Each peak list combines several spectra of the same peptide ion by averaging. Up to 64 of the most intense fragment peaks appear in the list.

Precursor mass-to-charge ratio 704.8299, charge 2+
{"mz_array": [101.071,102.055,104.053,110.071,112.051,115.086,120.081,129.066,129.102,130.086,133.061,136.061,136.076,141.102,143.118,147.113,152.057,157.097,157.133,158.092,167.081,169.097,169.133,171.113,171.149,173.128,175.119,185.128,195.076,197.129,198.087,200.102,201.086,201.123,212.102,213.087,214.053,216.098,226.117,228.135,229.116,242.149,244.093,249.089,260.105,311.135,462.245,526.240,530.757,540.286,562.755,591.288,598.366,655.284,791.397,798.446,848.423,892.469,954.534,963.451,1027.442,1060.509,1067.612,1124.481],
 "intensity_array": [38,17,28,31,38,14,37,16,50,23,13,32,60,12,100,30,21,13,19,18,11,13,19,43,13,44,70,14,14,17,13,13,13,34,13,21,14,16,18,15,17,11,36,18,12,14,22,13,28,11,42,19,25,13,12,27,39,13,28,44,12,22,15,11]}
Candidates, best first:
  GINPN[Deamidated]GSIEFGM[Oxidation]R	almost certain
Modified residues: deamidation on N5 and oxidation on M12
Share of listed intensity explained: 38%
Cleavages seen: 6 of 12
Source protein: Cyclic di-GMP-binding protein (bcsB, P37652)
Location: 91-103
Protein's organism: Escherichia coli
Residues whose order the peaks leave open: G1-I2, N5-I8, F10-M12
Peak labels: 102.055 is E immonium | 104.053 is M immonium | 120.081 is F immonium | 143.118 is a2 | 158.092 is y1-17 | 171.113 is b2 | 175.119 is y1 | 462.245 is y4-64 | 526.240 is y4 | 530.757 is y10-64^2+ | 562.755 is y10^2+ | 591.288 is y5-64 | 655.284 is y5 | 791.397 is y7-64 | 848.423 is y8-64 | 963.451 is y9-64 | 1027.442 is y9 | 1060.509 is y10-64 | 1124.481 is y10

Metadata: In terms of species, the sample is from Escherichia coli. Fragmentation used: HCD.